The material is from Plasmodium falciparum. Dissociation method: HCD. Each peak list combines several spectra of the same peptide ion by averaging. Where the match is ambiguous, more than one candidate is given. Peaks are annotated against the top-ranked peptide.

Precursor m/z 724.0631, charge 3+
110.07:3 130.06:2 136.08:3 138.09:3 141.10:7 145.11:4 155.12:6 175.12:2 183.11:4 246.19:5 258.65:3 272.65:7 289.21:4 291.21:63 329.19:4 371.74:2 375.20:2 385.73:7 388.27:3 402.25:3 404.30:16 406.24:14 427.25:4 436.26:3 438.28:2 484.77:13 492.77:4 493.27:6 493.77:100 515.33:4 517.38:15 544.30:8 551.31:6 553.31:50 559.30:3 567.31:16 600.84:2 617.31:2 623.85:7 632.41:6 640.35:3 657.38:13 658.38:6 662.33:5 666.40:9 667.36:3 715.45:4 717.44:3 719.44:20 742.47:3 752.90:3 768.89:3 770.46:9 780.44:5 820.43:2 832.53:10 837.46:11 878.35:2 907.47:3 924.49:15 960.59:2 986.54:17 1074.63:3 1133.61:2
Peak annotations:
whole tag	145.11
b3 2+	272.65
y1	291.21
b4 2+	329.19
internal-NIF	375.20
b5 2+	385.73
y2	406.24
b6-H2O 2+	427.25
b6 2+	436.26
b7-H2O 2+	484.77
b7 2+	493.77
b3	544.30
y3	553.31
b8 2+	567.31
b9 2+	623.85
b4-NH3	640.35
b4	657.38
b4 isotope	658.38
y4	666.40
b10 2+	667.36
a5	742.47
b12 2+	752.90
b5	770.46
y5	780.44
y6-NH3	820.43
y6	837.46
y7-NH3	907.47
y7	924.49
b7	986.54
b8	1133.61
Rank 1: (itraq4)-RNELITDFLSGNIFDK(itraq4)
Confidence in the match: firm
PTMs: an iTRAQ 4-plex tag on the N-terminus and an iTRAQ 4-plex tag on K16 | Elemental formula: C92[13C]6H156N24[15N]2O29 | Calculated monoisotopic mass: 2169.1674 Da | Bonds covered: 13 of 15